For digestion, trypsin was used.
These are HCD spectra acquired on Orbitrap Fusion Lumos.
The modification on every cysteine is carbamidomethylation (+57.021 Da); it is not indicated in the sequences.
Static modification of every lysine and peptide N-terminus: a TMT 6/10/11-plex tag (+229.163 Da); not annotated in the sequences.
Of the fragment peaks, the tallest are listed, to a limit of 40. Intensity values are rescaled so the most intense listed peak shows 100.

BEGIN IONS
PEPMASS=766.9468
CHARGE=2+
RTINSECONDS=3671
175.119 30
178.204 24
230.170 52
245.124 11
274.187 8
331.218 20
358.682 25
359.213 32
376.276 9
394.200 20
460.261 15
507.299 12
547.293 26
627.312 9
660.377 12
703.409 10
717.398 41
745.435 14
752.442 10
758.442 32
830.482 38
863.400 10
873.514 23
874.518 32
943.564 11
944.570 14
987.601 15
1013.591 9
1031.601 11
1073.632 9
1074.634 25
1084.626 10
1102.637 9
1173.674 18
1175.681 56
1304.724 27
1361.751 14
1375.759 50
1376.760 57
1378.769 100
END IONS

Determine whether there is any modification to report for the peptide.
Nope.

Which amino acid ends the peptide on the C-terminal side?
R, that is, arginine.

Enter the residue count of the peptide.
Residue count: 13.

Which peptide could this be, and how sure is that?
1. ETSIGILSAAVSR: near certain, 99%

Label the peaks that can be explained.
y1 at 175.119, y7 at 703.409, y9 at 873.514, y11 at 1073.632, b1 at 359.213, b2 at 460.261, b3 at 547.293, b4 at 660.377, b5 at 717.398, b6 at 830.482, b7 at 943.564, y2-NH3 at 245.124, a1 at 331.218, cleaved tag at 230.170

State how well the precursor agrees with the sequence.
The calculated m/z equals 766.9459; accordingly, the error equals +1.2 ppm.

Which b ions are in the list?
b1, b2, b3, b4, b5, b6 and b7.

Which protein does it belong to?
N-fatty-acyl-amino acid synthase/hydrolase PM20D1 (Pm20d1, Q8C165), residues 265 to 277.